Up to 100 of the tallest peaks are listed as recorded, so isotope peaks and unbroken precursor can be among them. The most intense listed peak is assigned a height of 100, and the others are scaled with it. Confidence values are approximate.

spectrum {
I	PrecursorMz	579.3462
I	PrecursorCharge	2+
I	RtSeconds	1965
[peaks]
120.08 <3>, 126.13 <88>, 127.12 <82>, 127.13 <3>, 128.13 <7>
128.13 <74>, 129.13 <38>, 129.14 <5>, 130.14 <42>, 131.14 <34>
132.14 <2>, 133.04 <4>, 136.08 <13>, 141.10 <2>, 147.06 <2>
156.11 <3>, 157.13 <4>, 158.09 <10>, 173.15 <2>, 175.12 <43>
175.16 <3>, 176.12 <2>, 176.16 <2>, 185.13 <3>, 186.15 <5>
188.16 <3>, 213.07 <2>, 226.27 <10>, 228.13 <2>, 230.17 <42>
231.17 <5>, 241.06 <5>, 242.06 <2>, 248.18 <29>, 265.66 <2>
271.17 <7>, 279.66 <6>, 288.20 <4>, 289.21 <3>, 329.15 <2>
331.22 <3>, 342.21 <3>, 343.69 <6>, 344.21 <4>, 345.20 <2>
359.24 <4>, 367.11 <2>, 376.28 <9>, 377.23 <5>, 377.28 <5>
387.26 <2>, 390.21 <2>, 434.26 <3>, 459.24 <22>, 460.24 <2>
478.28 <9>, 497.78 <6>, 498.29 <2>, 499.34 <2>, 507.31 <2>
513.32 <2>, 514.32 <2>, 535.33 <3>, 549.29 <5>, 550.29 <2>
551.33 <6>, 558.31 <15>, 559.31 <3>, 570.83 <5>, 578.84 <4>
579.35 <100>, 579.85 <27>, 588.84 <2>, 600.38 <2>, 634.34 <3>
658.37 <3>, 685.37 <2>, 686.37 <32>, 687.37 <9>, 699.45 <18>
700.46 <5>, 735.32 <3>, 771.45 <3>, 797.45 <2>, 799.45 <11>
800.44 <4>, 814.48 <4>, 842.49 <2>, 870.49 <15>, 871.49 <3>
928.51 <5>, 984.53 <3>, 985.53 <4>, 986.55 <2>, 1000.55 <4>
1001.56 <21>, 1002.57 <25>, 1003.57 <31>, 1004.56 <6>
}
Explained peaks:
126.13 reporter ion
127.12 reporter ion
127.13 reporter ion
128.13 reporter ion
128.13 reporter ion
129.13 reporter ion
129.14 reporter ion
130.14 reporter ion
131.14 reporter ion
132.14 reporter ion iso1
158.09 y1-NH3
175.12 y1
176.12 y1 iso1
271.17 y2-NH3
288.20 y2
342.21 y3-NH3
343.69 b5^2
359.24 y3
459.24 b3
460.24 b3 iso1
570.83 parent-NH3^2
658.37 a5
686.37 b5
687.37 b5 iso1
699.45 y6
700.46 y6 iso1
771.45 a6
799.45 b6
842.49 a7
870.49 b7
871.49 b7 iso1
Top candidate: (+42.01)-M(+15.99)LRNLLALR - 90%
Chemical formula: C50H92N16O13S
Theoretical neutral mass: 1156.6750 Da
Error: +2.4 ppm
Intensity explained: 54%
Bond coverage: 5 of 8
Neutral mass: 1156.678 Da
Order not fixed by the main ion series: M1-R3, N4-L5

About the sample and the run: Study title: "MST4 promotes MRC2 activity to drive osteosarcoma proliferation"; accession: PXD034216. Origin (species): Homo sapiens. Conditions of this sample: strain: SaOS-2; material: osteosarcoma cells; tmt mix: MST4 overexpression and empty vector control, three replicates each. The peptides result from digestion with trypsin. Acquisition details: instrument Orbitrap Fusion, fragmentation HCD.